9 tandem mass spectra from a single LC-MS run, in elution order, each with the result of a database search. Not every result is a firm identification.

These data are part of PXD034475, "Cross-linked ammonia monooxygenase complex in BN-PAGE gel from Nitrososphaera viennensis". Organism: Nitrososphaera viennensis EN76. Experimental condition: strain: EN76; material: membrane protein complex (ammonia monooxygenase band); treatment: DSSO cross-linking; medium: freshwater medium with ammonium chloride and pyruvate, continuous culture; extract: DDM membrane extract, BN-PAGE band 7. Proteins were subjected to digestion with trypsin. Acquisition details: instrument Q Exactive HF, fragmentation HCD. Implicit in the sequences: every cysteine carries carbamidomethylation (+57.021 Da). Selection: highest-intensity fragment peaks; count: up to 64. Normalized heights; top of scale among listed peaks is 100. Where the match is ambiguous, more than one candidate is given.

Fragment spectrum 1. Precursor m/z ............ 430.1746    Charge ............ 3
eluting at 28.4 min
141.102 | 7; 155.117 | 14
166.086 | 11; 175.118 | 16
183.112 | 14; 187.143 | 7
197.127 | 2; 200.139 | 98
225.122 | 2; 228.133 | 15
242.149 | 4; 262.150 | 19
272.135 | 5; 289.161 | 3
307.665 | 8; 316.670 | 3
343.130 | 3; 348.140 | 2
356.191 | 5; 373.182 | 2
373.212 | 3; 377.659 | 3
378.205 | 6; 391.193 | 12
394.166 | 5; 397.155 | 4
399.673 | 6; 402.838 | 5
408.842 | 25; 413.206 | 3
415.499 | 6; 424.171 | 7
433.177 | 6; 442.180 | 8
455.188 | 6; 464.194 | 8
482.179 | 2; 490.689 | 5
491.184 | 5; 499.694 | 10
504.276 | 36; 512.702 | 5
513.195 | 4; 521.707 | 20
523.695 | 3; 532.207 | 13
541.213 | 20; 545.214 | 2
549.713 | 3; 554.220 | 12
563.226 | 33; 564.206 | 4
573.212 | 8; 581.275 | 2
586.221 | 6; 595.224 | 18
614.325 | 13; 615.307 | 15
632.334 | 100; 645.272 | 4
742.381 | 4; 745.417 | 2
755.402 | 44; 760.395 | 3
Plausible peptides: {"VM(+15.99)DELAGTENR with a calcium ion in place of two protons (+37.947 Da) (unlocalised)": 0.40, "another sequence or form": 0.60}
Assigned peaks: y1 = 175.118, y2 = 289.161, y6++ = 343.130, y7++ = 399.673, y8++ = 464.194, y9++ = 521.707, y9+++ = 348.140, y10++ = 595.224, y10+++ = 397.155, b4 = 491.184, y2-NH3 = 272.135, y8-H2O++ = 455.188, y9-H2O++ = 512.702, y9-NH3++ = 513.195, y10-CH4SO++ = 563.226, y10-H2O++ = 586.221, b2-CH4SO = 183.112, precursor-CH4SO+++ = 408.842, precursor-H2O+++ = 424.171

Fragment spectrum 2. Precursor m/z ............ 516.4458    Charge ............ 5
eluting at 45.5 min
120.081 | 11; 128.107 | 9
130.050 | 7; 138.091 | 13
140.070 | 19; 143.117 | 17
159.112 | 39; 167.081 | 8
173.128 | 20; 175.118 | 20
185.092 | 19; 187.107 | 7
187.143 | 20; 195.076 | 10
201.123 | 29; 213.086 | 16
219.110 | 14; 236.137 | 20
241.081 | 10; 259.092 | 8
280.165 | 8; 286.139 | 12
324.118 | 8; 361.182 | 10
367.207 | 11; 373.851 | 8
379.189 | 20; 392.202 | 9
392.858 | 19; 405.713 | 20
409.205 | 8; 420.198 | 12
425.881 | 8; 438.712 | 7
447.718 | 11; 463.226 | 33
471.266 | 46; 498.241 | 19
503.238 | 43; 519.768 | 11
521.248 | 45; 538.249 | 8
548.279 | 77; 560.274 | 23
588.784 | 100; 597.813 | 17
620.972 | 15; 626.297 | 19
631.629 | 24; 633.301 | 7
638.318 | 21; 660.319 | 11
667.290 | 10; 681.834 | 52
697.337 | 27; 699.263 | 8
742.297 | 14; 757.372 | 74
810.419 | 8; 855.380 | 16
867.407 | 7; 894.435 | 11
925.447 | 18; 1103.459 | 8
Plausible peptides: {"ET(-18.01)EEDRLM(+15.99)TLSVGPQHPGSGHFR": 0.55, "E(-18.01)TEEDRLM(+15.99)TLSVGPQHPGSGHFR": 0.25, "another sequence or form": 0.20}
Assigned peaks (best match): y1 = 175.118, y6 = 660.319, y7 = 757.372, y7++ = 379.189, y8 = 894.435, y8++ = 447.718, y10++ = 560.274, y10+++ = 373.851, y11++ = 588.784, y11+++ = 392.858, y12++ = 638.318, y12+++ = 425.881, y13++ = 681.834, b2 = 213.086, b6 = 742.297, b7 = 855.380, b9 = 1103.459, y8-H2O++ = 438.712, y9-NH3++ = 503.238, b2-H2O = 195.076, b3-H2O = 324.118, a2 = 185.092, internal-SV-CO = 159.112, internal-LS-CO = 173.128, internal-SV = 187.107, internal-LS = 201.123, internal-EE-H2O = 241.081, internal-EE = 259.092, internal-GPQH = 420.198, F immonium = 120.081

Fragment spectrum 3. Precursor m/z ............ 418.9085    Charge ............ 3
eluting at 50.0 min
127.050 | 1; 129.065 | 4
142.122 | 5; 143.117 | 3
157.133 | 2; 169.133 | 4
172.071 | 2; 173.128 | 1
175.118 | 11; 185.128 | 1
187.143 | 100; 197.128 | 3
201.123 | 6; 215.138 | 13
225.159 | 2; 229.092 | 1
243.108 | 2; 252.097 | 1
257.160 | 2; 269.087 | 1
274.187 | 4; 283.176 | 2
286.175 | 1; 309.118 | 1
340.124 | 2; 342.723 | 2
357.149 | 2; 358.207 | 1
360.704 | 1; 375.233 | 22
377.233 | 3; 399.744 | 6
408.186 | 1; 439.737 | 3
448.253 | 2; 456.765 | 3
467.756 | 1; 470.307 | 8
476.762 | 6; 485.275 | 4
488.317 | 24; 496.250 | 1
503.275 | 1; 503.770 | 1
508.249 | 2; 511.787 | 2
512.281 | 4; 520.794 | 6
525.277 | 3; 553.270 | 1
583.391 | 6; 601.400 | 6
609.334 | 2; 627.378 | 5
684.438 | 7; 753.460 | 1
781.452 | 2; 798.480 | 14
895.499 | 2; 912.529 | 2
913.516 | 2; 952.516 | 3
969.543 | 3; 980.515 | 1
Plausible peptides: {"TIAGNNT(-18.01)LITVR": 0.90}
Error: -4.4 ppm
Assigned peaks: y1 = 175.118, y2 = 274.187, y3 = 375.233, y4 = 488.317, y5 = 601.400, y6 = 684.438, y6++ = 342.723, y7 = 798.480, y7++ = 399.744, y8 = 912.529, y8++ = 456.765, y9 = 969.543, y9++ = 485.275, y10++ = 520.794, b2 = 215.138, b3 = 286.175, y2-NH3 = 257.160, y3-NH3 = 358.207, y4-H2O = 470.307, y5-H2O = 583.391, y7-NH3 = 781.452, y8-NH3 = 895.499, y8-NH3++ = 448.253, y9-NH3 = 952.516, y9-NH3++ = 476.762, y10-H2O++ = 511.787, y10-NH3++ = 512.281, b2-H2O = 197.128, b6-H2O = 553.270, a2 = 187.143, internal-AG = 129.065, internal-IA-CO = 157.133, internal-GN = 172.071, internal-TV-CO = 173.128, internal-IA = 185.128, internal-TV = 201.123, internal-NN = 229.092, internal-AGN = 243.108, internal-AGNN = 357.149

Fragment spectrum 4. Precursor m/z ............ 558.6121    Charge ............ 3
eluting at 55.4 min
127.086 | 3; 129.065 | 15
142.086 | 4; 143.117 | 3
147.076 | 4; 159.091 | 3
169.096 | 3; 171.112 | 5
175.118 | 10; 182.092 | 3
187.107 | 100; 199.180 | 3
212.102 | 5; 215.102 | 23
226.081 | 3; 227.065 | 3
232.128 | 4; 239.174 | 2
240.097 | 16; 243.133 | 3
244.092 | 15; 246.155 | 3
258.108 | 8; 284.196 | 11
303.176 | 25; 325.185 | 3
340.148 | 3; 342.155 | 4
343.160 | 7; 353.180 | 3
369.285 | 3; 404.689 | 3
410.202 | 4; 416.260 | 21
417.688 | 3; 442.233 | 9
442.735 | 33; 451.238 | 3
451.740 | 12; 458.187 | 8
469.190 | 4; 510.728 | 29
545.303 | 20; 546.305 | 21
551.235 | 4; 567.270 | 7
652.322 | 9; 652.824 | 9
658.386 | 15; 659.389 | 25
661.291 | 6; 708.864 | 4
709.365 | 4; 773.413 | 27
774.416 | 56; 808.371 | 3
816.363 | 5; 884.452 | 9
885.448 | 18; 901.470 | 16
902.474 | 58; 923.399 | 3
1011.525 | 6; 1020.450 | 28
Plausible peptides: {"EQIGLIPDEK(+72.02)HHW": 0.60, "another sequence or form": 0.40}
Assigned peaks: y2 = 342.155, y5 = 808.371, y5++ = 404.689, y6 = 923.399, y7 = 1020.450, y7++ = 510.728, y8++ = 567.270, y10++ = 652.322, y11++ = 708.864, b2 = 258.108, b2-H2O = 240.097, b3-H2O = 353.180, b4-H2O = 410.202, W immonium = 159.091, y10++ M+1 = 652.824, y11++ M+1 = 709.365

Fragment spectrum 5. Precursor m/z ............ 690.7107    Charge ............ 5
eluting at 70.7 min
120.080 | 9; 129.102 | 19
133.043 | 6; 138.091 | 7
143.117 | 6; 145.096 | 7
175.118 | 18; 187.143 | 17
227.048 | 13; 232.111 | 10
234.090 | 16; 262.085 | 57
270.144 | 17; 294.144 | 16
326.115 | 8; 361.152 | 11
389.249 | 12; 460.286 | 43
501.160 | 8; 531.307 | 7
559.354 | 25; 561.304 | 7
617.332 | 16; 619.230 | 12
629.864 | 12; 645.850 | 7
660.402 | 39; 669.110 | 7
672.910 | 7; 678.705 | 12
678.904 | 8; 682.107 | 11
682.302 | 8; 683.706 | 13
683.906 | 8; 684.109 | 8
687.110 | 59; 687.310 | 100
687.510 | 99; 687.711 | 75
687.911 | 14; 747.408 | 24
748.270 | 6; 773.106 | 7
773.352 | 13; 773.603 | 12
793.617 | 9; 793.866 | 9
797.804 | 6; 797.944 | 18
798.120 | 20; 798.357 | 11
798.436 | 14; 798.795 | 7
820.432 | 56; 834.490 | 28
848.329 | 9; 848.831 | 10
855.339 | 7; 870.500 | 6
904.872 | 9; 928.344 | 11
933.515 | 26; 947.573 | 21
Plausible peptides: {"TCVADESAENCDKSLHTLFGDKLCTVATLR and a calcium ion in place of two protons (+37.947 Da), position not fixed by the fragments": 0.40, "another sequence or form": 0.60}
Assigned peaks: y1 = 175.118, y3 = 389.249, y4 = 460.286, y5 = 559.354, y6 = 660.402, y7 = 820.432, y8 = 933.515, y9++ = 531.307, y11++ = 617.332, y13++ = 747.408, b2 = 262.085, b3 = 361.152, b16++ = 928.344, b16+++ = 619.230, a2 = 234.090, precursor-H2O^5 = 687.110, precursor-NH3^5 = 687.310, F immonium = 120.080, C(cam) immonium = 133.043, precursor-NH3^5 M+1 = 687.510, precursor-NH3^5 M+2 = 687.711, precursor-NH3^5 M+3 = 687.911

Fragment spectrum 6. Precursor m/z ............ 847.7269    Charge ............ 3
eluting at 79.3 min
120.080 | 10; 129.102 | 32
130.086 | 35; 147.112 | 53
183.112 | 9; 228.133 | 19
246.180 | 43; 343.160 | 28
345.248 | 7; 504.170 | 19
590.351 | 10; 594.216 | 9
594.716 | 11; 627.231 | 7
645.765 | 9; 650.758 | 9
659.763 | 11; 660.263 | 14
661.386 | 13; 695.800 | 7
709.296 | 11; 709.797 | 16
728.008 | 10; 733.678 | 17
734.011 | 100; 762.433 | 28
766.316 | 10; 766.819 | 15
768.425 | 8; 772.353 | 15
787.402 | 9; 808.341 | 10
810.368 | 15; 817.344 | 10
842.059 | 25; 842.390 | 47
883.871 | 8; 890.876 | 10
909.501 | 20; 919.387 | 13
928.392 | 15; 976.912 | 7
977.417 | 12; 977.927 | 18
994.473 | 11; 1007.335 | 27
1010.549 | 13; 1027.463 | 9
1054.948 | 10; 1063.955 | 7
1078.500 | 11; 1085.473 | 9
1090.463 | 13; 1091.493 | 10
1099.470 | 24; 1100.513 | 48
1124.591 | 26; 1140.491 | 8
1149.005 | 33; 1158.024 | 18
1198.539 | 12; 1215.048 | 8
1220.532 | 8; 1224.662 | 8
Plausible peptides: {"INDPDANNDPTLVNTFTASSAVVK plus a calcium ion in place of two protons (+37.947 Da), site not determined": 0.90}
Assigned peaks: y1 = 147.112, y2 = 246.180, y3 = 345.248, y6 = 590.351, y7 = 661.386, y8 = 762.433, y9 = 909.501, y10 = 1010.549, y11 = 1124.591, y21+++ = 733.678, b2 = 228.133, b3 = 343.160, b9 = 1007.335, y1-H2O = 129.102, y1-NH3 = 130.086, y21-NH3++ = 1091.493, y22-NH3++ = 1149.005, precursor-NH3+++ = 842.059, F immonium = 120.080, precursor-NH3+++ M+1 = 842.390

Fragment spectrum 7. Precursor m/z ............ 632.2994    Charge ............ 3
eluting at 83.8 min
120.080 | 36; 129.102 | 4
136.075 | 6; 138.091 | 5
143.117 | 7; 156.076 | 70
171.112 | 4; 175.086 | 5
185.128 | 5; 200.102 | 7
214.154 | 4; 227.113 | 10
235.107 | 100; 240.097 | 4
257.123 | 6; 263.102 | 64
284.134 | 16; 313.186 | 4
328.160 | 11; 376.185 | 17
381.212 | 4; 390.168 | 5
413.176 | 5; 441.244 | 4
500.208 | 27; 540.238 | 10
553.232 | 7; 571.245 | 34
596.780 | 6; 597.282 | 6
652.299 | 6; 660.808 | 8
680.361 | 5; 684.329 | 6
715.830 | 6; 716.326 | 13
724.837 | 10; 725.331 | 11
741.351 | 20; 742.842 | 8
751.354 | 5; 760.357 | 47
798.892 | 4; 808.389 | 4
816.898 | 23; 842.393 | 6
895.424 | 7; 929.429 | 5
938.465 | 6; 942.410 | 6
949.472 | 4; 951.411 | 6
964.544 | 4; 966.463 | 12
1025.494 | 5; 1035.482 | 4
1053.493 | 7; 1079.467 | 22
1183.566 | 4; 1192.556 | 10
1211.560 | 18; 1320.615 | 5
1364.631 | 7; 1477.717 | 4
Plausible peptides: unknown

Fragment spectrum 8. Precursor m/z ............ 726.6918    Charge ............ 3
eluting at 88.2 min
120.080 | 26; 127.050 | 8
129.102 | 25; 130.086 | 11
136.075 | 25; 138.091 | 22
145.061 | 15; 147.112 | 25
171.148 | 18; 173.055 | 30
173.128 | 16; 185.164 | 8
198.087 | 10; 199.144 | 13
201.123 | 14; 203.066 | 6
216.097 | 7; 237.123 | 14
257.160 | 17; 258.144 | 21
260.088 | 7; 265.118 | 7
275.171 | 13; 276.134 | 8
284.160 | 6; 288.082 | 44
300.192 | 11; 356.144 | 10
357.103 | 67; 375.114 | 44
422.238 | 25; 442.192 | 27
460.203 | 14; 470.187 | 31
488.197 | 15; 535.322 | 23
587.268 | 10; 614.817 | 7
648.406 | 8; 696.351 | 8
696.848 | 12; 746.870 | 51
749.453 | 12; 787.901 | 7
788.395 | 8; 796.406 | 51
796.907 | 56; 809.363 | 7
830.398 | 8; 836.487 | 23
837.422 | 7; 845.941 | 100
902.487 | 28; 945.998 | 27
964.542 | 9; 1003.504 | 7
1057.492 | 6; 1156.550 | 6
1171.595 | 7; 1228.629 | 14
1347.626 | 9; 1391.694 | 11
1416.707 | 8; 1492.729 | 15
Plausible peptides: not identified

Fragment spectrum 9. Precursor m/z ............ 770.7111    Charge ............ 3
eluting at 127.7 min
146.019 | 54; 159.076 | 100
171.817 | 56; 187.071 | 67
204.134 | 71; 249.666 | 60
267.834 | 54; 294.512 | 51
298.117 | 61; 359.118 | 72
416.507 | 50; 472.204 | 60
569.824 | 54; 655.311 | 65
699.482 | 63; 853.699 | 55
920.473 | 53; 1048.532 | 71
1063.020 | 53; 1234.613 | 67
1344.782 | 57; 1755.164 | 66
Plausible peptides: {"DADGITVYLQWQQSTLTAN(+0.98)GK": 0.85, "another sequence or form": 0.15}
Error: -2.6 ppm
Assigned peaks: y2 = 204.134, y9 = 920.473, y10 = 1048.532, y11 = 1234.613, b2 = 187.071, b4 = 359.118, b5 = 472.204, a2 = 159.076